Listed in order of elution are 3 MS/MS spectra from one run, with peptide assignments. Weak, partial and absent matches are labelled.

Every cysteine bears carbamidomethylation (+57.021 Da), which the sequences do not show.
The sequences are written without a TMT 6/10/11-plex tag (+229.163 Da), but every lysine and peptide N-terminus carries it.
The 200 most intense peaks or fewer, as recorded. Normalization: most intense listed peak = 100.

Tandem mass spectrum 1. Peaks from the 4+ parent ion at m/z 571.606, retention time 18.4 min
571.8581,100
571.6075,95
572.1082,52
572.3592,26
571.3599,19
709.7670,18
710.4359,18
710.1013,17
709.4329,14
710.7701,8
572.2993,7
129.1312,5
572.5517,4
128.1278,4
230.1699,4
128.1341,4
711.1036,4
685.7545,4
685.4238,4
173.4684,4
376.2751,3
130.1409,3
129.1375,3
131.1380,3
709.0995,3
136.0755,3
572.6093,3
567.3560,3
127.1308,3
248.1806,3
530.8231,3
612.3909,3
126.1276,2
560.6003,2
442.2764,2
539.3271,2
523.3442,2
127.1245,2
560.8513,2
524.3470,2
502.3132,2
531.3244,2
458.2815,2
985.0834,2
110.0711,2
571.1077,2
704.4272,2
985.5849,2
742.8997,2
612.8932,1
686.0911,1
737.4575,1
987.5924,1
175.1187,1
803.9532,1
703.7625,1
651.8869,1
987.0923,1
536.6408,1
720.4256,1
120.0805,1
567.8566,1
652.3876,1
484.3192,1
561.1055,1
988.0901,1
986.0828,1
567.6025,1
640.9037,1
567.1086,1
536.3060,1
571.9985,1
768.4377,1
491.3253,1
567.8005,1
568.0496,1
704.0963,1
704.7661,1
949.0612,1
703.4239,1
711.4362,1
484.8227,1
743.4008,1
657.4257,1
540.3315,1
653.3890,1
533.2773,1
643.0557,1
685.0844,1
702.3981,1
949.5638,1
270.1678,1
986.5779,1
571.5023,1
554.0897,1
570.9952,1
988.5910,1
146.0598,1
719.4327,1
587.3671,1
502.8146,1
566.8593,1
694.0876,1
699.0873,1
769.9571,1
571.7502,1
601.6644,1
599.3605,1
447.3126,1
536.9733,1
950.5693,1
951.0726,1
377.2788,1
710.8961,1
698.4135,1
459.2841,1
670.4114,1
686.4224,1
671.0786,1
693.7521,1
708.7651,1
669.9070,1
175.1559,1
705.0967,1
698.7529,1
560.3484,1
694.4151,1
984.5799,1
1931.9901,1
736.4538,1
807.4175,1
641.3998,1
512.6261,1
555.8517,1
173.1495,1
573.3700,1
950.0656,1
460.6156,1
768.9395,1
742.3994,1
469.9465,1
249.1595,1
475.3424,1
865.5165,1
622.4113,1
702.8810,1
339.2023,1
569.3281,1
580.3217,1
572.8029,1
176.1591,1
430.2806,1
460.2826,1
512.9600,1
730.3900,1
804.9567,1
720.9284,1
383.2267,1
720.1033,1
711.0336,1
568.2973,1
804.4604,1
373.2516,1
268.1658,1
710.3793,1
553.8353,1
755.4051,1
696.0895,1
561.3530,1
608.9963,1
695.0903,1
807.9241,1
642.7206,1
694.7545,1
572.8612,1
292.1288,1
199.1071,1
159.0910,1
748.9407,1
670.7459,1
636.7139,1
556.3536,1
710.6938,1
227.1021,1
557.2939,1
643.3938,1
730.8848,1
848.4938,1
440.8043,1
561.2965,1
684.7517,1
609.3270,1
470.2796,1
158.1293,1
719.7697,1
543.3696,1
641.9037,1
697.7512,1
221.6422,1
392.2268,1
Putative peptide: no confident match

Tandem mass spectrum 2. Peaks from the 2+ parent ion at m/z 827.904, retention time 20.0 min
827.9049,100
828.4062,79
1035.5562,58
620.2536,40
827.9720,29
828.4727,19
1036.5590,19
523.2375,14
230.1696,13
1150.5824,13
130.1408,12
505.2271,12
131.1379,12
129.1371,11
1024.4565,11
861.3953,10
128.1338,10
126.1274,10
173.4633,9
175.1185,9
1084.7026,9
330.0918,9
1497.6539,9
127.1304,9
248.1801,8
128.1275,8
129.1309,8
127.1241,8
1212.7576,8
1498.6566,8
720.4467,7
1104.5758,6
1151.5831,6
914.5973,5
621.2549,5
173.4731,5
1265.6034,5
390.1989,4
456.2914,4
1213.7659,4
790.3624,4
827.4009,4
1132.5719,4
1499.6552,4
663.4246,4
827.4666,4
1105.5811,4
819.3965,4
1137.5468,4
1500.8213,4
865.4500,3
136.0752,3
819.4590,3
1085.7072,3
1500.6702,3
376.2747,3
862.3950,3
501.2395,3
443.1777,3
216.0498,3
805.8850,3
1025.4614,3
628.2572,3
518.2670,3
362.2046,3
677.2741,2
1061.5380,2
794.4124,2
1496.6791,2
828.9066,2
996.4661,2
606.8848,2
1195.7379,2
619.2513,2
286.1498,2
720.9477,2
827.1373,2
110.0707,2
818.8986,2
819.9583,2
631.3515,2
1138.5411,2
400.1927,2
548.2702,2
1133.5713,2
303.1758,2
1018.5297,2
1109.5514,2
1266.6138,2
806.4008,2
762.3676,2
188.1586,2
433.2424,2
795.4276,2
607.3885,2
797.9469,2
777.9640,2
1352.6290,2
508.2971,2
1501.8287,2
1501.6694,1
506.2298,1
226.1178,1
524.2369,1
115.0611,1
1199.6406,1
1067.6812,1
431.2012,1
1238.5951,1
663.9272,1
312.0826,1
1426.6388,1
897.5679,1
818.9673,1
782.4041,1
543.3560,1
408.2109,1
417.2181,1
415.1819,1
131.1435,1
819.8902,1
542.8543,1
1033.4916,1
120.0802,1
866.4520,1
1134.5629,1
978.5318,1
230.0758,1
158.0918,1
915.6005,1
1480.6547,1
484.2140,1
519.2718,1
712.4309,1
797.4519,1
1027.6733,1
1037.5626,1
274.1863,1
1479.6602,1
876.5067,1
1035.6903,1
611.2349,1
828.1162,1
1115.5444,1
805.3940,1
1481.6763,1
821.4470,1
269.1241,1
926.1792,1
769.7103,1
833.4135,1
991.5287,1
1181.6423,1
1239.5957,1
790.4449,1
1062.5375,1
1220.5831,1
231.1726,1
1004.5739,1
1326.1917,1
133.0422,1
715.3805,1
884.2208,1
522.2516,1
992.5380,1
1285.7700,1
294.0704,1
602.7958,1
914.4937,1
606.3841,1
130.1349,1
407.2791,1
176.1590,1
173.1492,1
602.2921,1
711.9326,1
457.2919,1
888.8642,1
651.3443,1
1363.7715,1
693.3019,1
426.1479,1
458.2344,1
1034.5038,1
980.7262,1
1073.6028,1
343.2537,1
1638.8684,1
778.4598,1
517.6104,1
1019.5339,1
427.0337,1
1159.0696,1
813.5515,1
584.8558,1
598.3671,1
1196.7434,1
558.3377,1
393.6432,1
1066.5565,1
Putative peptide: CDN(deam)GIAYITNQR, high
Calculated monoisotopic mass: 1653.7984 Da; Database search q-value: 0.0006; Protein match: Uncharacterized protein (CTHT_0040760, G0SA25)
Peak assignments: 175.1185 [y1], 303.1758 [y2], 417.2181 [y3], 518.2670 [y4], 631.3515 [y5], 794.4124 [y6], 865.4500 [y7], 978.5318 [y8], 1035.5562 [y9], 1150.5824 [y10], 1265.6034 [y11], 390.1989 [b1], 505.2271 [b2], 620.2536 [b3], 677.2741 [b4], 790.3624 [b5], 861.3953 [b6], 1024.4565 [b7], 1137.5468 [b8], 1238.5951 [b9], 1352.6290 [b10], 158.0918 [y1-NH3], 286.1498 [y2-NH3], 400.1927 [y3-NH3], 501.2395 [y4-NH3], 1018.5297 [y9-NH3], 1132.5719 [y10-H2O], 1220.5831 [b9-H2O], 362.2046 [a1], 762.3676 [a5], 996.4661 [a7], 1109.5514 [a8], 818.8986 [parent-H2O²⁺], 819.3965 [parent-NH3²⁺], 827.9049 [parent²⁺], 133.0422 [immonium C(cam)], 136.0752 [immonium Y], 230.1696 [whole tag], 126.1274 [reporter], 127.1241 [reporter], 127.1304 [reporter], 128.1275 [reporter], 128.1338 [reporter], 129.1309 [reporter], 129.1371 [reporter], 130.1349 [reporter], 130.1408 [reporter], 131.1379 [reporter], 131.1435 [reporter], 231.1726 [whole tag iso1], 506.2298 [b2 iso1], 519.2718 [y4 iso1], 621.2549 [b3 iso1], 828.4062 [parent²⁺ iso1], 828.9066 [parent²⁺ iso2], 862.3950 [b6 iso1], 866.4520 [y7 iso1], 1019.5339 [y9-NH3 iso1], 1025.4614 [b7 iso1], 1036.5590 [y9 iso1], 1037.5626 [y9 iso2], 1133.5713 [y10-H2O iso1], 1138.5411 [b8 iso1], 1151.5831 [y10 iso1], 1239.5957 [b9 iso1], 1266.6138 [y11 iso1]

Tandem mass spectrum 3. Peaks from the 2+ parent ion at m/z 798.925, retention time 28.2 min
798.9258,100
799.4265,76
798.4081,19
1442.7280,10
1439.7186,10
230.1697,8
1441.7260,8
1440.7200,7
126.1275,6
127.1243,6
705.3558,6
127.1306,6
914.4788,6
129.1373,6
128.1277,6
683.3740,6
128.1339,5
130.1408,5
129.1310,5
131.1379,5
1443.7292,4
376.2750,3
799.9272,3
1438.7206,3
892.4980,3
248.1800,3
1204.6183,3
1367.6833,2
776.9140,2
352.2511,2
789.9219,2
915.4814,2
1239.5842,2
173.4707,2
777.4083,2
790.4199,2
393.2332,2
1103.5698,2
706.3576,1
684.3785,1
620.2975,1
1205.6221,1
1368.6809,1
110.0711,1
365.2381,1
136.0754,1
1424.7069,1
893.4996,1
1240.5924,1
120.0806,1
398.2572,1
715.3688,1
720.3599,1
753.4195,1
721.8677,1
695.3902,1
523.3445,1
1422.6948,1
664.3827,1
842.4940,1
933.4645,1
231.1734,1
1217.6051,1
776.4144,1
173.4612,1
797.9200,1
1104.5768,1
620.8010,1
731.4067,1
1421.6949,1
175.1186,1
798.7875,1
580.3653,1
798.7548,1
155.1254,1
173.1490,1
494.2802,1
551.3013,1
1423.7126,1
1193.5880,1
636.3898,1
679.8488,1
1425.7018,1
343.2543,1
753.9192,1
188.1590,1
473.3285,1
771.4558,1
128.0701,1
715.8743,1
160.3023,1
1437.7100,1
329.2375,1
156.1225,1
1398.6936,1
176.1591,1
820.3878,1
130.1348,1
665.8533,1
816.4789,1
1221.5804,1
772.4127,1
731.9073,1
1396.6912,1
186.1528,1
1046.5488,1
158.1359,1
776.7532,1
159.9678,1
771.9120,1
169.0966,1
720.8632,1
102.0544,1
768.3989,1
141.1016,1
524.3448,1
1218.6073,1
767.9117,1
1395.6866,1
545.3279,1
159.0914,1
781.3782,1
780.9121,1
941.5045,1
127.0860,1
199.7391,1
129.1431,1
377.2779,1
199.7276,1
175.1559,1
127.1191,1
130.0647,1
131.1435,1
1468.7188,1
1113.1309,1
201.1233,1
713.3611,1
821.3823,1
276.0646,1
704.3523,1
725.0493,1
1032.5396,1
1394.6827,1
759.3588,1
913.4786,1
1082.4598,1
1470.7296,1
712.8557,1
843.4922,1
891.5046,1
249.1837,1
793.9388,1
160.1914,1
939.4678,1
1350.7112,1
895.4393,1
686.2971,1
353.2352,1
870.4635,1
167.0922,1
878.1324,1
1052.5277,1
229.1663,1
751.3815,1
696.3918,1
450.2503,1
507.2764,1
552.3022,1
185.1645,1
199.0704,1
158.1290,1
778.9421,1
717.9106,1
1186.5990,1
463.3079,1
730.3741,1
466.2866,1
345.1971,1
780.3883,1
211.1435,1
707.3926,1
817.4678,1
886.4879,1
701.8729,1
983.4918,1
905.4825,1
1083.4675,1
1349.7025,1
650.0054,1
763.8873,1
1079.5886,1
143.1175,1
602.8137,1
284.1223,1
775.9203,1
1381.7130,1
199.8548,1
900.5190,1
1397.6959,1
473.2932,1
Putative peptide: YTGIIDCFK plus a sodium ion in place of a proton (+21.982 Da), site not determined, fairly high
Protein match: ADP/ATP translocase (CTHT_0015330, G0S1Y8)
Peak assignments: 376.2750 [y1], 523.3445 [y2], 683.3740 [y3], 820.3878 [y4], 933.4645 [y5], 1046.5488 [y6], 1103.5698 [y7], 1204.6183 [y8], 602.8137 [y8²⁺], 393.2332 [b1], 494.2802 [b2], 551.3013 [b3], 664.3827 [b4], 914.4788 [b6], 1221.5804 [b8], 1186.5990 [y8-H2O], 365.2381 [a1], 466.2866 [a2], 636.3898 [a4], 886.4879 [a6], 1193.5880 [a8], 789.9219 [parent-H2O²⁺], 798.9258 [parent²⁺], 120.0806 [immonium F], 136.0754 [immonium Y], 230.1697 [whole tag], 126.1275 [reporter], 127.1191 [reporter], 127.1243 [reporter], 127.1306 [reporter], 128.1277 [reporter], 128.1339 [reporter], 129.1310 [reporter], 129.1373 [reporter], 129.1431 [reporter], 130.1348 [reporter], 130.1408 [reporter], 131.1379 [reporter], 131.1435 [reporter], 231.1734 [whole tag iso1], 377.2779 [y1 iso1], 524.3448 [y2 iso1], 552.3022 [b3 iso1], 684.3785 [y3 iso1], 790.4199 [parent-H2O²⁺ iso1], 799.4265 [parent²⁺ iso1], 799.9272 [parent²⁺ iso2], 915.4814 [b6 iso1], 1104.5768 [y7 iso1], 1205.6221 [y8 iso1]

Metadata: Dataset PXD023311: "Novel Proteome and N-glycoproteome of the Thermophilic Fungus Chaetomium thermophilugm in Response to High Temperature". Organism(s): Thermochaetoides thermophila. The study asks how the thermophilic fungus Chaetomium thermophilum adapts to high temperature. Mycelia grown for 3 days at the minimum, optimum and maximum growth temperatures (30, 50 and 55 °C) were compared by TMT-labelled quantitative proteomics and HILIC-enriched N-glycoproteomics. The sample: strain: CGMCC 3.17990; material: mycelium; medium: CCM medium; time: 3 days growth; temperature: 30, 50 and 55 °C mixed in one TMT set; fraction: 15. Proteins were subjected to digestion with trypsin. Peptides were fragmented with HCD and the spectra were recorded on Q Exactive Plus.